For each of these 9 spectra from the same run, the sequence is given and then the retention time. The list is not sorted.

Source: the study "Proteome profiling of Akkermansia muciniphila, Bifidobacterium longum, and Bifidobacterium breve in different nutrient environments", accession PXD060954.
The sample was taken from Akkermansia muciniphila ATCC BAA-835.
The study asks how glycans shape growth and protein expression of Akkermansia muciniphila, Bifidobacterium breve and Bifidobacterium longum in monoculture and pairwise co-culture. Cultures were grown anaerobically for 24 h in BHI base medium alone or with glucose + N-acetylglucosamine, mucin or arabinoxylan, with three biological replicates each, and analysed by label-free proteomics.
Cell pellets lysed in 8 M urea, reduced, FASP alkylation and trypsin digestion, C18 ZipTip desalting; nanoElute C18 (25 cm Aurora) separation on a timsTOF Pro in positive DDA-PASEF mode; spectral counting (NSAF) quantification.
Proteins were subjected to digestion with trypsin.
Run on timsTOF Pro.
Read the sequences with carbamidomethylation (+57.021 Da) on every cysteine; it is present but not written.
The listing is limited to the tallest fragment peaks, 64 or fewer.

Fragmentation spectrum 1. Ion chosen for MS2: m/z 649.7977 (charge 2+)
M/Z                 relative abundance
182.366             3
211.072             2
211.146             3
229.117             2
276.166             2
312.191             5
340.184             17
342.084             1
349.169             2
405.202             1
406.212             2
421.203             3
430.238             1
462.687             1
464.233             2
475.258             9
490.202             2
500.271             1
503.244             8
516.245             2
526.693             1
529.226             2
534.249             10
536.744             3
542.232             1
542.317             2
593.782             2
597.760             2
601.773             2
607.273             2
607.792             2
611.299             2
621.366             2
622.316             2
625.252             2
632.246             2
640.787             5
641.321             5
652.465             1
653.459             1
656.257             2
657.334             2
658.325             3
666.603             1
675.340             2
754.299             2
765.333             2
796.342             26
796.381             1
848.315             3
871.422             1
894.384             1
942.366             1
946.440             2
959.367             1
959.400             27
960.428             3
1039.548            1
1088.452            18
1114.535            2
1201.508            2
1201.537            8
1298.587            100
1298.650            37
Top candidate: PLEYFDEETR
Conf.: high, 99%
Not ruled out: n/a
Annotation:
b(2): 211.146
y(2): 276.166
a(3): 312.191
b(3): 340.184
y(3): 405.202
b(4): 503.244
y(4)-18: 516.245
y(4): 534.249
y(5)-17: 632.246
parent-18^2: 640.787
b(6): 765.333
y(6): 796.342
b(7): 894.384
y(7)-17: 942.366
y(7): 959.400
y(8): 1088.452
y(9): 1201.537
parent: 1298.587
Recorded at 15.2 min

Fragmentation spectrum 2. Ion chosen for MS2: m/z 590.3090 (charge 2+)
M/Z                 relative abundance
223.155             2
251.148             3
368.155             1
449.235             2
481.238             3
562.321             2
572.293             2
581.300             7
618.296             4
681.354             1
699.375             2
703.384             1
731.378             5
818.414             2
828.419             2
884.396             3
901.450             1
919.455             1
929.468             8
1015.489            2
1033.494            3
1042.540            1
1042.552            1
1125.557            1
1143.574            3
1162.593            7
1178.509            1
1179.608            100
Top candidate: HLTEHLSTNK
Conf.: high, 99%
Not ruled out: n/a
Annotation:
a(2): 223.155
b(2): 251.148
int. TEH: 368.155
y(4): 449.235
b(4): 481.238
y(5): 562.321
parent-18^2: 581.300
b(5): 618.296
y(6)-18: 681.354
y(6): 699.375
a(6): 703.384
b(6): 731.378
b(7): 818.414
y(7): 828.419
b(8)-18: 901.450
b(8): 919.455
y(8): 929.468
b(9)-18: 1015.489
b(9): 1033.494
y(9): 1042.552
parent: 1179.608
Recorded at 9.3 min

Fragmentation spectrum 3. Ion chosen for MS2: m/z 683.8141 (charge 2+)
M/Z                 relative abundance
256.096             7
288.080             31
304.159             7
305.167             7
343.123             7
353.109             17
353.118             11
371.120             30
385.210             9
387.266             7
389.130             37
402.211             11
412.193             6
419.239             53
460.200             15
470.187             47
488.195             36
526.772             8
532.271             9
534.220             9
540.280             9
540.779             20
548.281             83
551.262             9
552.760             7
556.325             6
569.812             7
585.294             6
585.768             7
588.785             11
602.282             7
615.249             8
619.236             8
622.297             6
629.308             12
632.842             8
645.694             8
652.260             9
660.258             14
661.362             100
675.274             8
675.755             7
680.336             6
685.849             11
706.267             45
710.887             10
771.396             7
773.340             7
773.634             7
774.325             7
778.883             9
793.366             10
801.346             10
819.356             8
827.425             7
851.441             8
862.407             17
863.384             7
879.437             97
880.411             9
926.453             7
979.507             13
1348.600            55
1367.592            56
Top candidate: DGDTVW[Dioxidation]IEPFR
Conf.: fairly high, 90%
Not ruled out: n/a
Annotation:
b(3): 288.080
b(4)-18: 371.120
b(4): 389.130
y(3)-17: 402.211
y(3): 419.239
a(5): 460.200
b(5)-18: 470.187
b(5): 488.195
int. DTVW[Dioxidation]: 534.220
y(8)^2: 540.280
y(4): 548.281
y(9)-18^2: 588.785
y(5): 661.362
b(6): 706.267
b(7)-18: 801.346
b(7): 819.356
y(6)-17: 862.407
y(6): 879.437
Recorded at 20.0 min

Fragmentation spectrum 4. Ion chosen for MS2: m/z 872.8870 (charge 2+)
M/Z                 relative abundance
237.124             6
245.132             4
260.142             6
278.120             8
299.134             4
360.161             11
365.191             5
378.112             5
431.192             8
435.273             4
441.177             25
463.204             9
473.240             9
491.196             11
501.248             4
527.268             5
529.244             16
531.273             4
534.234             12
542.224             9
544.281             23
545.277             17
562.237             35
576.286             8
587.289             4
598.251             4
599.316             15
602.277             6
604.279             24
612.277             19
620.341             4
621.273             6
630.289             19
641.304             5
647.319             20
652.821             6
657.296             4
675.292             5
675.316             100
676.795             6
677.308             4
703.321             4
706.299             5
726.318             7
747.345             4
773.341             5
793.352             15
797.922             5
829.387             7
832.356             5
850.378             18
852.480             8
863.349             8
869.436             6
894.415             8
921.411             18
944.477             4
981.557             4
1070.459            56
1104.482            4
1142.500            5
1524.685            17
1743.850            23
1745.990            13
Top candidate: LMDMLAPGGSMVTYGAM
Conf.: high, 99%
Not ruled out: n/a
Annotation:
b(2): 245.132
int. PGGS: 299.134
int. MDM: 378.112
int. DMLA: 431.192
y(4): 441.177
a(4): 463.204
b(4): 491.196
int. PGGSMV: 529.244
y(5): 542.224
a(5): 576.286
b(5): 604.279
a(6): 647.319
b(6): 675.316
b(8): 829.387
y(11): 1070.459
b(11): 1104.482
b(15): 1524.685
Recorded at 25.0 min

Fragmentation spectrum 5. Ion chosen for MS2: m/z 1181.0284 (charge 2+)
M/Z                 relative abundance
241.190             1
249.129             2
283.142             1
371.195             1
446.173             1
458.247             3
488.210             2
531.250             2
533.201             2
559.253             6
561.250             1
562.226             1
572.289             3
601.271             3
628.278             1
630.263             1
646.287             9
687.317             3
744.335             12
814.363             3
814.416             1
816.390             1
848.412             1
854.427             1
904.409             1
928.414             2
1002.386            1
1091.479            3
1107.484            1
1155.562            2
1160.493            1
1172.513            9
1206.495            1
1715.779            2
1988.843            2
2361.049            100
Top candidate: MQIDASPANYDPNSIGN[Deamidated]NWPR
Conf.: fairly high, 95%
Not ruled out: n/a
Annotation:
y(3): 458.247
b(4): 488.210
b(5): 559.253
y(4): 572.289
b(6)-18: 628.278
b(6): 646.287
y(5): 687.317
y(6): 744.335
b(8): 814.363
b(9): 928.414
b(10): 1091.479
y(10): 1155.562
parent-17^2: 1172.513
b(11): 1206.495
y(15): 1715.779
y(18): 1988.843
parent: 2361.049
Recorded at 18.2 min

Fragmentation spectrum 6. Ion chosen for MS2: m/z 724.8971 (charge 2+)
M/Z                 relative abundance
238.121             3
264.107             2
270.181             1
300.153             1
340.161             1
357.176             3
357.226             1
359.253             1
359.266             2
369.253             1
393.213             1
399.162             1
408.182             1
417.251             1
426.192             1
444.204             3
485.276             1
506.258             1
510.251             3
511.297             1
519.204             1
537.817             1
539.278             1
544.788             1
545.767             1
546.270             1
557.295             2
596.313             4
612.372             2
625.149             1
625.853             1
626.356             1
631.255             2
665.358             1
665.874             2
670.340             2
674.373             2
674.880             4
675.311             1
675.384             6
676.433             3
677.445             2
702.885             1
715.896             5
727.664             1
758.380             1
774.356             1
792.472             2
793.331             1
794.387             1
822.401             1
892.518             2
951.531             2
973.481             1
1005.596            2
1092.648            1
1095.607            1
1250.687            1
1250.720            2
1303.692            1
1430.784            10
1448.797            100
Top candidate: TPTGSLTDFVAVLK
Conf.: fairly high, 90%
Not ruled out: n/a
Annotation:
b(3): 300.153
b(4): 357.176
y(3): 359.266
b(5)-18: 426.192
b(5): 444.204
y(10)-18^2: 537.817
b(6)-18: 539.278
b(6): 557.295
y(12)^2: 625.853
y(12)^2 M+1: 626.356
y(13)-17^2: 665.874
y(13)^2: 674.373
y(6): 676.433
parent-18^2: 715.896
y(8): 892.518
y(9): 1005.596
y(10): 1092.648
y(12): 1250.687
parent: 1448.797
Recorded at 23.5 min

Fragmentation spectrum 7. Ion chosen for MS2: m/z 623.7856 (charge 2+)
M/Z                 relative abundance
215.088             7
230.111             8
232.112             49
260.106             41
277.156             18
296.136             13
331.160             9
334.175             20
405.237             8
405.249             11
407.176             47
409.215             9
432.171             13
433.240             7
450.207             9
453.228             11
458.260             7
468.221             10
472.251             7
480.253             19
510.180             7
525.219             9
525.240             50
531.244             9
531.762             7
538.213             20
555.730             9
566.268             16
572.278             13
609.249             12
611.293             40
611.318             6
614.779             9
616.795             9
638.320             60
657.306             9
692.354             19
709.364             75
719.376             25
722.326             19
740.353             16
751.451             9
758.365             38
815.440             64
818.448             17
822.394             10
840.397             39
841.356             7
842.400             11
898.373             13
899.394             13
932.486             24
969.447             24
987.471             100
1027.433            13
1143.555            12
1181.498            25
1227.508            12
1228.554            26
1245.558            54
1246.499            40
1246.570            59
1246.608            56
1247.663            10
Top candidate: CVFMAIGHTPN
Conf.: high, 99%
Not ruled out: n/a
Annotation:
y(2): 230.111
a(2): 232.112
b(2): 260.106
int. GHT: 296.136
y(3): 331.160
b(3): 407.176
int. IGHT: 409.215
y(4)-18: 450.207
y(4): 468.221
y(5): 525.240
b(4): 538.213
b(5): 609.249
parent-18^2: 614.779
y(6): 638.320
y(7): 709.364
b(6): 722.326
y(8)-18: 822.394
y(8): 840.397
y(9)-18: 969.447
y(9): 987.471
parent: 1246.570
Recorded at 17.1 min

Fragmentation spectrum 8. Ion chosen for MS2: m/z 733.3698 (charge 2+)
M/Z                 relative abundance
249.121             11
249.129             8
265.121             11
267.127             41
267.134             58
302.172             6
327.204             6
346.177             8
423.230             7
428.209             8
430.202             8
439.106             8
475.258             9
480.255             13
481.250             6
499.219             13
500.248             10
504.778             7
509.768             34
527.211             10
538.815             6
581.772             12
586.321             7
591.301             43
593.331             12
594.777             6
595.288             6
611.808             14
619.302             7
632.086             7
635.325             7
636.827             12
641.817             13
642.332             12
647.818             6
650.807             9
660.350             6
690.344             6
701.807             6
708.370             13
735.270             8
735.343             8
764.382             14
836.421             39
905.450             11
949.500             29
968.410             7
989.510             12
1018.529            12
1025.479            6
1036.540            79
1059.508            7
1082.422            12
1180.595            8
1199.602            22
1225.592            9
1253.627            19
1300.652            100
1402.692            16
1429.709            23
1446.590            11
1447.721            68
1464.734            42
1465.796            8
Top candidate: LTAHGIN[Deamidated]GALSYTF
Conf.: high, 99%
Not ruled out: n/a
Annotation:
y(2)-18: 249.121
y(2): 267.134
b(7)-17^2: 346.177
b(4): 423.230
y(3): 430.202
b(10)^2: 475.258
b(5): 480.255
y(4)-18: 499.219
b(11)-18^2: 509.768
y(11)-18^2: 581.772
b(12)-18^2: 591.301
b(6): 593.331
b(13)-18^2: 641.817
b(7)-18: 690.344
b(7): 708.370
b(9): 836.421
b(10): 949.500
b(11)-18: 1018.529
y(10)-18: 1025.479
b(11): 1036.540
b(12): 1199.602
b(13): 1300.652
Recorded at 20.9 min

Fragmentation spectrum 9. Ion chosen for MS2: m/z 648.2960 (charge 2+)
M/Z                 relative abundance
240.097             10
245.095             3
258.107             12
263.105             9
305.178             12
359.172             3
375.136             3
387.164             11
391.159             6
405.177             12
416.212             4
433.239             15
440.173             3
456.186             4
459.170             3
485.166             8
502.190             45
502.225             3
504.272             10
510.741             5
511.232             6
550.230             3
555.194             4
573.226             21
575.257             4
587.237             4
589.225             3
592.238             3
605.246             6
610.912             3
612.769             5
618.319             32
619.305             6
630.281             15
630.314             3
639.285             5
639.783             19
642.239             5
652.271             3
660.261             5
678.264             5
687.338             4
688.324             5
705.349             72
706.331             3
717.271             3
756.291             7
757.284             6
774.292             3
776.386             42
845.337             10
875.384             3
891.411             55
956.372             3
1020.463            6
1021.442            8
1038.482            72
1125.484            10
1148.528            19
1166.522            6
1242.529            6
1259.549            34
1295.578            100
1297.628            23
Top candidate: EQFDASNAQTGK
Conf.: high, 99%
Not ruled out: n/a
Annotation:
b(2)-18: 240.097
b(2): 258.107
y(3): 305.178
b(3)-18: 387.164
int. QFD: 391.159
b(3): 405.177
y(4)-17: 416.212
y(4): 433.239
b(4)-18: 502.190
y(5): 504.272
y(10)-18^2: 510.741
y(10)-17^2: 511.232
b(5)-18: 573.226
y(11)-17^2: 575.257
y(6): 618.319
parent-18^2: 639.285
parent-17^2: 639.783
b(6)-18: 660.261
b(6): 678.264
y(7)-18: 687.338
y(7)-17: 688.324
y(7): 705.349
b(7)-18: 774.292
y(8): 776.386
b(8)-18: 845.337
y(9): 891.411
y(10)-18: 1020.463
y(10)-17: 1021.442
y(10): 1038.482
y(11)-18: 1148.528
y(11): 1166.522
parent: 1295.578
Recorded at 7.9 min